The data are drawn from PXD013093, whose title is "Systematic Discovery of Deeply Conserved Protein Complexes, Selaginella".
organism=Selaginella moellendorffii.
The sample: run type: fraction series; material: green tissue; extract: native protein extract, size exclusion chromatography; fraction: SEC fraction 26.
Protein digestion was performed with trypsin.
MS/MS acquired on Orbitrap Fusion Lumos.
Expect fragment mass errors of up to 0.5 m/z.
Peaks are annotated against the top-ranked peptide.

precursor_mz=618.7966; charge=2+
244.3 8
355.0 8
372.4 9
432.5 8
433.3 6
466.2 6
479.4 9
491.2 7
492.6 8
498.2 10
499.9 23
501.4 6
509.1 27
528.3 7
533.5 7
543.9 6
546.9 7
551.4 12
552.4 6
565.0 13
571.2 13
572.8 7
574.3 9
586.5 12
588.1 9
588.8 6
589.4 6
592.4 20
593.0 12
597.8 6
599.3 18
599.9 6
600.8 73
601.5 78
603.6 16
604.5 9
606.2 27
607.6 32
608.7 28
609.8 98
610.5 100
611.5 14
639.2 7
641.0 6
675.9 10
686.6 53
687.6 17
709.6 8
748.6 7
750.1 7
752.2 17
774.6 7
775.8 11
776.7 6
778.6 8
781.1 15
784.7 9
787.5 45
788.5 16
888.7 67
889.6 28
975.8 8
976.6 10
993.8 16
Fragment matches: 244.3: y2 +PK; 372.4: y3 +Q; 501.4: y4 +E; 686.6: y6 +AN; 787.5: y7 +T; 888.7: y8 +T; 509.1: y9 2+ +Q; 551.4: b5; 993.8: b9; 432.5: b4-H2O; 533.5: b5-H2O; 975.8: b9-H2O; 976.6: b9-NH3; 609.8: p-H2O 2+; 687.6: y6 13C; 788.5: y7 13C; 889.6: y8 13C
Best candidate: YGQTTANEQPK
Match confidence: confident
Modifications: none
Chemical formula: C52H81N15O20
Calculated mass: 1235.5782 Da
Error: +0.3 ppm
Backbone bonds with an ion: 7 of 10
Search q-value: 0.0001
Measured neutral mass: 1235.579 Da